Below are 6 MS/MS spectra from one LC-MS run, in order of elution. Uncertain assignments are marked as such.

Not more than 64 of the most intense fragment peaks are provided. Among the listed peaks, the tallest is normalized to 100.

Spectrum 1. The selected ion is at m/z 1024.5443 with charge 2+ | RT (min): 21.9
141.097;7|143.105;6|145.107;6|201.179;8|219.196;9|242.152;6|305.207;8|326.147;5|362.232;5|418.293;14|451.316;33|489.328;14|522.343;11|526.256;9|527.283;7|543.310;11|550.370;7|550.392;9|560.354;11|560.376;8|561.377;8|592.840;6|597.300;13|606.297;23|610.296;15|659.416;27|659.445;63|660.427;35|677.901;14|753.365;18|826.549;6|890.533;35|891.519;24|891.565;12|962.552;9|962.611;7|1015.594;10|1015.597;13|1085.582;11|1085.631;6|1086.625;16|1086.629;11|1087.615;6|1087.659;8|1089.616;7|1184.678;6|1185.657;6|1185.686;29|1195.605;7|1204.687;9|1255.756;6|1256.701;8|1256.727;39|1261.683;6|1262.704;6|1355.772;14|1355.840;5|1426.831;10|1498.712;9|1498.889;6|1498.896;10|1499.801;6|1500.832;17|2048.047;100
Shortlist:
1. (itraq8)-GEDFPEQNYIVK(itraq8) picked at isotope +1, very low, 35%
2. (itraq8)-GEDFPEQN(deam)YIVK(itraq8), very low, 20%
3. (itraq8)-GEDFPEQ(deam)NYIVK(itraq8), very low, 10%
Ion assignments (best match): 362.232 = b1, 451.316 = y1, 550.392 = y2, 606.297 = b3, 753.365 = b4, 826.549 = y4

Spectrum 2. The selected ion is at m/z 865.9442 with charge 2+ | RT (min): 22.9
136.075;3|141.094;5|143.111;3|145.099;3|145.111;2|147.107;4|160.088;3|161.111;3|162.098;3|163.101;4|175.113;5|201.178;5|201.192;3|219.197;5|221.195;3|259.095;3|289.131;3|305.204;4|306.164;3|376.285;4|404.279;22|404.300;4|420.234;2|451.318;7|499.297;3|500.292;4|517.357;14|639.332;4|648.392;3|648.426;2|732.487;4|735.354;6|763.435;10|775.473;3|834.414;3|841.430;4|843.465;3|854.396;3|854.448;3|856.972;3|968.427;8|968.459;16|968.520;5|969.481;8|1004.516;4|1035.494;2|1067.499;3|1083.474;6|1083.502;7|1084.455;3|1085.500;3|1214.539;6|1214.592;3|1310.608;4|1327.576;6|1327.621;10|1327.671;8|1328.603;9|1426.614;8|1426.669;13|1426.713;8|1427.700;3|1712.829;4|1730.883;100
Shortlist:
1. (itraq8)-VIMN(deam)NQSGYLMR, high, 99%
Intensity explained: 25%
Backbone bonds with an ion: 6 of 11
Stretches of unproven order: N5-S7, G8-L10, M11-R12
Ion assignments: 136.075 = imm(Y), 289.131 = y2-17, 306.164 = y2, 376.285 = a1, 404.279 = b1, 517.357 = b2, 639.332 = y5, 763.435 = b4, 968.459 = y8, 1083.502 = y9, 1214.539 = y10, 1310.608 = y11-17, 1327.621 = y11

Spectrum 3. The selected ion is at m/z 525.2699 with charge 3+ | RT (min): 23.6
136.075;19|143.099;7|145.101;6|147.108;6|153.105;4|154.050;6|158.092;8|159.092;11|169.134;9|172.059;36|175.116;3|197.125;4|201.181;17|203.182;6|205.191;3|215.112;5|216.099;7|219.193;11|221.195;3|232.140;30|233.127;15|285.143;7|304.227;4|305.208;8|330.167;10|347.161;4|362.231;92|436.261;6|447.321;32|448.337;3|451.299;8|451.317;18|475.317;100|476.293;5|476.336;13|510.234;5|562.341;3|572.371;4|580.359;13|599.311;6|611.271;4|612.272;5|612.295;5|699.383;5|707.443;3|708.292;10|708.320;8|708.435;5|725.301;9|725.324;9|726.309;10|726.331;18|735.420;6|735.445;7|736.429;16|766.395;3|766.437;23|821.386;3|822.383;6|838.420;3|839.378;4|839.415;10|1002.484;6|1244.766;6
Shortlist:
1. (itraq8)-GIPYLN(deam)TYDGR, medium, 65%
2. (itraq8)-GIPYLNTYDGR picked at isotope +1, very low, 25%
Either deamidation, or the instrument picked a heavier isotope.
From protein: 40S ribosomal protein S4 (Ahy_A07g031815, A0A444YDJ9)
Protein's organism: Arachis hypogaea
Ion assignments (best match): 136.075 = imm(Y), 158.092 = y1-17, 175.116 = y1, 215.112 = y2-17, 232.140 = y2, 330.167 = internal-LN(deam)T, 347.161 = y3, 362.231 = b1, 447.321 = a2, 475.317 = b2, 510.234 = y4, 572.371 = b3, 611.271 = y5, 708.292 = y6-18, 726.309 = y6, 735.445 = b4, 821.386 = y7-18, 839.378 = y7

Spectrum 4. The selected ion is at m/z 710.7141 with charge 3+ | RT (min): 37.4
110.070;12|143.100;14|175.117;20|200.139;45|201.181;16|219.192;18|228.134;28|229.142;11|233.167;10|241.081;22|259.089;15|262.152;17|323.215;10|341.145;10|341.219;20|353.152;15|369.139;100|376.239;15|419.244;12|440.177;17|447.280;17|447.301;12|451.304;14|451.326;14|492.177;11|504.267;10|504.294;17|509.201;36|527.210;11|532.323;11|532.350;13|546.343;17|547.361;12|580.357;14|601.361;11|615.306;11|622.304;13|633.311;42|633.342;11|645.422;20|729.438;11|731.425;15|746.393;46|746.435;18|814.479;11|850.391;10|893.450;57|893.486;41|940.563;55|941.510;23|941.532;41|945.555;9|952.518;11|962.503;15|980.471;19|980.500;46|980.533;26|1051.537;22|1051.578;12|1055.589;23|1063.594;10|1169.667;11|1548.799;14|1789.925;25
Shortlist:
1. NLILQGDAHIDPNVLQLTR, low, 60%
Ion assignments: 110.070 = imm(H), 175.117 = y1, 200.139 = a2, 228.134 = b2, 341.219 = b3, 746.393 = y13^2+, 940.563 = y8, 962.503 = b9, 1055.589 = y9, 1548.799 = y14, 1789.925 = y16

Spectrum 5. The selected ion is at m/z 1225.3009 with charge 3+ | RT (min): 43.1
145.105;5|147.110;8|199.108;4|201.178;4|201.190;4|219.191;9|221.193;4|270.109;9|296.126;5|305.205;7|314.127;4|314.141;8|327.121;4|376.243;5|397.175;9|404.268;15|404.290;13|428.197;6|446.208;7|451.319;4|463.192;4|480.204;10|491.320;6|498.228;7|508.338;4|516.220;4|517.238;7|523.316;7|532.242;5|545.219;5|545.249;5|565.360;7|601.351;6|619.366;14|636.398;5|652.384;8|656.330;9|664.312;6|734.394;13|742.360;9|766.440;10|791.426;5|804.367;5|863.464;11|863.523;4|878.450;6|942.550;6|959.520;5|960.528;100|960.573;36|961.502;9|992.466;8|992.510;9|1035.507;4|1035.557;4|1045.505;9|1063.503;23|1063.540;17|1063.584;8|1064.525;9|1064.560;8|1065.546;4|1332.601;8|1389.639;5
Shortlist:
1. (itraq8)-VSQN(deam)GSNAPGDGFAFFIAPTDTTIPPNSGGK(itraq8), fairly high, 90%
Intensity explained: 39%
Backbone bonds with an ion: 14 of 30
Stretches of unproven order: V1-S2, P9-G12, F13-I24
Ion assignments: 270.109 = internal-PGD, 451.319 = y1, 491.320 = b2, 508.338 = y2, 565.360 = y3, 601.351 = b3-18, 619.366 = b3, 652.384 = y4, 734.394 = b4, 766.440 = y5, 791.426 = b5, 878.450 = b6, 960.528 = y7, 992.510 = b7, 1045.505 = b8-18, 1063.540 = b8, 1389.639 = b12

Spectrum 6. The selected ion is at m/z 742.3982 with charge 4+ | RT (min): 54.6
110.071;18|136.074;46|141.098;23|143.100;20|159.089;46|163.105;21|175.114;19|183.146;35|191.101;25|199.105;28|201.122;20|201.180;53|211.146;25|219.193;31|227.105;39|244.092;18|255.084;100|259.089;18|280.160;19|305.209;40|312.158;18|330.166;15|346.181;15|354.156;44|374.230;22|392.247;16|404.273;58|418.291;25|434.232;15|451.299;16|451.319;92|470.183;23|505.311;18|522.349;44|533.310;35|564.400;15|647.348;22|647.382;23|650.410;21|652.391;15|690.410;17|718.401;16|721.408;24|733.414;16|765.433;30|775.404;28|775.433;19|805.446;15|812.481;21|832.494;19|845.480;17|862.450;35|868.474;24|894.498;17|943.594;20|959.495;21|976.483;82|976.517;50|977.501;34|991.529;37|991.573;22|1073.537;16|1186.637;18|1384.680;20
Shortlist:
1. (itraq8)-VENAGSNPISEILLSFPEN(deam)QAK(itraq8), high, 98%
Intensity explained: 32%
Backbone bonds with an ion: 14 of 21
Stretches of unproven order: N3-A4, S10-F16
Ion assignments: 305.209 = intact tag, 330.166 = internal-ISE, 404.273 = b1, 451.319 = y1, 470.183 = internal-PEN(deam)Q, 522.349 = y2, 533.310 = b2, 650.410 = y3, 718.401 = b4, 765.433 = y4, 775.433 = b5, 862.450 = b6, 894.498 = y5, 976.517 = b7, 991.529 = y6, 1073.537 = b8, 1186.637 = b9, 1384.680 = b11-18

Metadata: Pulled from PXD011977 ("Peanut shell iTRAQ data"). Sample organism: Arachis hypogaea. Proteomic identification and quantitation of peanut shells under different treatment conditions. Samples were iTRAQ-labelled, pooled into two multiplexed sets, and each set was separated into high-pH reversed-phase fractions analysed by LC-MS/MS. Peptides were generated by digestion with trypsin. Acquired on TripleTOF 5600.